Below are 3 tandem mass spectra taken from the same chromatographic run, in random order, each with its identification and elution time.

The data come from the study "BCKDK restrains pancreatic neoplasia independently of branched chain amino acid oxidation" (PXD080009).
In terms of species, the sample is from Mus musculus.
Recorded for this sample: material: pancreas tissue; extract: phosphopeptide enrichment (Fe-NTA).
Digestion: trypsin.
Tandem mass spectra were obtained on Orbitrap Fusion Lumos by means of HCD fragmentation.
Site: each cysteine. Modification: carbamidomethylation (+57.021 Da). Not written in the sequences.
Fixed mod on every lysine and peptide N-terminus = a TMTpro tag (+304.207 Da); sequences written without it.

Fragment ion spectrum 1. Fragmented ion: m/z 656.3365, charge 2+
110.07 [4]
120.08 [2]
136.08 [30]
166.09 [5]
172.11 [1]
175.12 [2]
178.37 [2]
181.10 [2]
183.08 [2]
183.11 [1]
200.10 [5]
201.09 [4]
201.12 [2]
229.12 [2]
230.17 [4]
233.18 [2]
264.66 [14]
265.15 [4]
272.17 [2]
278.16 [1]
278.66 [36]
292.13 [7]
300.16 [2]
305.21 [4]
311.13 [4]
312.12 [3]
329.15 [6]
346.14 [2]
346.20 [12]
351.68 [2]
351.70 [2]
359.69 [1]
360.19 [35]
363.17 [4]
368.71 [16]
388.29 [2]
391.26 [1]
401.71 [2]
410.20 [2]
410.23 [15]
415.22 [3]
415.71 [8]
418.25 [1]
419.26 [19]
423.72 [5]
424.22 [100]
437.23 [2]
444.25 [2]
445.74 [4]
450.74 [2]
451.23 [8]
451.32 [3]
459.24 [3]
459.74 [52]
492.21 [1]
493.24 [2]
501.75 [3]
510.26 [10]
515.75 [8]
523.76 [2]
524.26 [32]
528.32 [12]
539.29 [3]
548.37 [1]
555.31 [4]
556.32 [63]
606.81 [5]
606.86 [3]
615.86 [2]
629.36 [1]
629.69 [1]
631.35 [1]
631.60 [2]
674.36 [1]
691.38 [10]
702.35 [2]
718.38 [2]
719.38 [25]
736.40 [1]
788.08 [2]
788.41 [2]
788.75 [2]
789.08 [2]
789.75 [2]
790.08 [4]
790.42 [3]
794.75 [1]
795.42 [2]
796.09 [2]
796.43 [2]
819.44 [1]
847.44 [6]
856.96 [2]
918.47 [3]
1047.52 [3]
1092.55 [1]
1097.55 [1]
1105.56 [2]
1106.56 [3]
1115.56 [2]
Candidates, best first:
1) NHYQAEVF - 0.99
Fragment assignments:
  166.09 y1
  265.15 y2
  419.26 b1
  556.32 b2
  719.38 b3
  847.44 b4
  424.22 b4++
  918.47 b5
  459.74 b5++
  1047.52 b6
  524.26 b6++
  539.29 b2-NH3
  702.35 b3-NH3
  415.22 b4-H2O++
  415.71 b4-NH3++
  450.74 b5-H2O++
  451.23 b5-NH3++
  515.75 b6-NH3++
  391.26 a1
  528.32 a2
  691.38 a3
  819.44 a4
  172.11 internal-QA-CO
  183.08 internal-AE-H2O
  200.10 internal-QA
  201.09 internal-AE
  201.12 internal-EV-CO
  229.12 internal-EV
  292.13 internal-YQ
  300.16 internal-AEV
  311.13 internal-QAE-H2O
  329.15 internal-QAE
  363.17 internal-YQA
  492.21 internal-YQAE
  110.07 imm. H
  120.08 imm. F
  136.08 imm. Y
  305.21 whole tag
Elution time: 72.4 minutes

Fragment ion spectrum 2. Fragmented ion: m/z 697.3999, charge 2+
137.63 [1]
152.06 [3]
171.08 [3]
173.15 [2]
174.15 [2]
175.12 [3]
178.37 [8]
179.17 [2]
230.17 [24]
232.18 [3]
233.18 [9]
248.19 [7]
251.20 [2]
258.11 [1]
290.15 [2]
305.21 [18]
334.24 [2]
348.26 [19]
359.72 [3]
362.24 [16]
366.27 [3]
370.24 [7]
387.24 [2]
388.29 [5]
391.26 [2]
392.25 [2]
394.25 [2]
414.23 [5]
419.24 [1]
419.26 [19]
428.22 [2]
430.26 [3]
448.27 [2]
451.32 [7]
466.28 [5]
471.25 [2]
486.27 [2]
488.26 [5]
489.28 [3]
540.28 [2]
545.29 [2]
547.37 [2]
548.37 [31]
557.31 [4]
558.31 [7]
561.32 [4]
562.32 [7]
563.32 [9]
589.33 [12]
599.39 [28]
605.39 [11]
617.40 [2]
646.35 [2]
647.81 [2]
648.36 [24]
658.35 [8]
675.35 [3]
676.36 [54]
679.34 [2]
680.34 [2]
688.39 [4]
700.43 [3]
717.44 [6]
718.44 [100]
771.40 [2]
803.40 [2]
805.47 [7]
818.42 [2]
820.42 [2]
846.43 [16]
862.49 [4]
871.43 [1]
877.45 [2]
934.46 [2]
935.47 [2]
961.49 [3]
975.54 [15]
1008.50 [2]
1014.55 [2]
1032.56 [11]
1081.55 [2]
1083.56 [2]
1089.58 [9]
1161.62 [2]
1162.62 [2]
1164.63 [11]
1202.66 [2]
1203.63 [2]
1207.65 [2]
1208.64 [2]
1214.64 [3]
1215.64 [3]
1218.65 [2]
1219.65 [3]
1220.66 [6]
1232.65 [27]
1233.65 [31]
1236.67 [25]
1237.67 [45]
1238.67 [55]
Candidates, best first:
1) GGP(ox)GSP(ox)GPK - 0.90
Fragment assignments:
  451.32 y1
  548.37 y2
  605.39 y3
  718.44 y4
  359.72 y4++
  805.47 y5
  862.49 y6
  975.54 y7
  1032.56 y8
  362.24 b1
  419.26 b2
  589.33 b4
  676.36 b5
  846.43 b7
  700.43 y4-H2O
  1014.55 y8-H2O
  658.35 b5-H2O
  771.40 b6-H2O
  334.24 a1
  391.26 a2
  648.36 a5
  688.39 precursor-H2O++
  258.11 internal-P(ox)GS
  305.21 whole tag
Elution time: 32.2 minutes

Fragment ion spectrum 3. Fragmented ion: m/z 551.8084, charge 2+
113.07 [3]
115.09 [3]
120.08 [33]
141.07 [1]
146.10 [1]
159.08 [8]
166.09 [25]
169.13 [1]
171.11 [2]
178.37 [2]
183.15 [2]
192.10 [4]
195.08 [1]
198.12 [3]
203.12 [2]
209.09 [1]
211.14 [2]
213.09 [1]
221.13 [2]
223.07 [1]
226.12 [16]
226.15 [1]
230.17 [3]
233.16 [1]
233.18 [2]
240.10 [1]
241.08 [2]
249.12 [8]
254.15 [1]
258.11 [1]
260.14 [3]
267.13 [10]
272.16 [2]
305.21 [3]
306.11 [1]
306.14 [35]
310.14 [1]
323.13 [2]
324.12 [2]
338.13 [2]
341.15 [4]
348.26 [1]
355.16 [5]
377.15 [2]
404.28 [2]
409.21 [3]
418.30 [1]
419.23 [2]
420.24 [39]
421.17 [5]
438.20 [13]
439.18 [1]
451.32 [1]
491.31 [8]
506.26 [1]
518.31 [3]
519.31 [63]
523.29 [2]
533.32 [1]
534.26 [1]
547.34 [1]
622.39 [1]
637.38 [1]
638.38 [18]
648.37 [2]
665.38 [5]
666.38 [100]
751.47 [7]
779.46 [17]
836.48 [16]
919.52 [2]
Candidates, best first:
1) DVFLGTF - 0.98
Fragment assignments:
  166.09 y1
  267.13 y2
  420.24 b1
  519.31 b2
  666.38 b3
  779.46 b4
  836.48 b5
  249.12 y2-H2O
  306.14 y3-H2O
  419.23 y4-H2O
  648.37 b3-H2O
  919.52 b6-H2O
  491.31 a2
  638.38 a3
  751.47 a4
  141.07 internal-GT-H2O
  159.08 internal-GT
  171.11 internal-LG
  254.15 internal-LGT-H2O
  272.16 internal-LGT
  120.08 imm. F
  305.21 whole tag
Elution time: 143.3 minutes